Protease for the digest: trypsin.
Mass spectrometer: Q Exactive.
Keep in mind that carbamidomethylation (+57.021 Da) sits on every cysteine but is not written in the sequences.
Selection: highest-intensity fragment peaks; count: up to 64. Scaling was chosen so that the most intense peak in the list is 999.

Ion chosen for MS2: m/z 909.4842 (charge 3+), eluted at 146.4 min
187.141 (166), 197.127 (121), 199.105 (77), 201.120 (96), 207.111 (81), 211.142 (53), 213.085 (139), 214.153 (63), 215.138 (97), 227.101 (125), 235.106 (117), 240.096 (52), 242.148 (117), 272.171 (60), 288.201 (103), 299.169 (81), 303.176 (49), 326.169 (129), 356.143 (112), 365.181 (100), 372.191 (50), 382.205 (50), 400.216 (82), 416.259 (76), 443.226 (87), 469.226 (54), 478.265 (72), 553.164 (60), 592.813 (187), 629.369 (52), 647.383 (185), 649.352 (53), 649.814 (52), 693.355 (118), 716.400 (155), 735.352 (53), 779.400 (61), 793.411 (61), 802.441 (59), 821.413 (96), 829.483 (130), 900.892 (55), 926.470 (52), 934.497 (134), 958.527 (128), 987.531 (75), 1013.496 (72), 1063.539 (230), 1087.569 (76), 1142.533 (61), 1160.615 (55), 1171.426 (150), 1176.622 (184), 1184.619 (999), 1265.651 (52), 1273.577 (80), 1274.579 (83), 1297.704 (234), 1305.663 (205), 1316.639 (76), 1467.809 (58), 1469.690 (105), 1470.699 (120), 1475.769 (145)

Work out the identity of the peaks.
303.176 → y2+ +QR
416.259 → y3+ +I
629.369 → y5+ +NV
716.400 → y6+ +S
829.483 → y7+ +L
958.527 → y8+ +E
1087.569 → y9+ +E
1184.619 → y10+ +P
592.813 → y10++
1297.704 → y11+ +L
649.352 → y11++
1467.809 → y13+ +GI
242.148 → b2+ +QL
802.441 → b8+
1316.639 → b13+
372.191 → b3-NH3+
443.226 → b4-NH3+
214.153 → a2+
299.169 → int(QGI)
356.143 → int(PEE)
469.226 → int(LPEE)

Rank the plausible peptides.
QLFALSAAAEEQGILPEELSNVIQR
Probability correct: 0.99

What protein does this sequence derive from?
Guanine nucleotide-binding protein G(i) subunit alpha-2 (GNAI2, A0A671VXJ6), residues 106 to 130.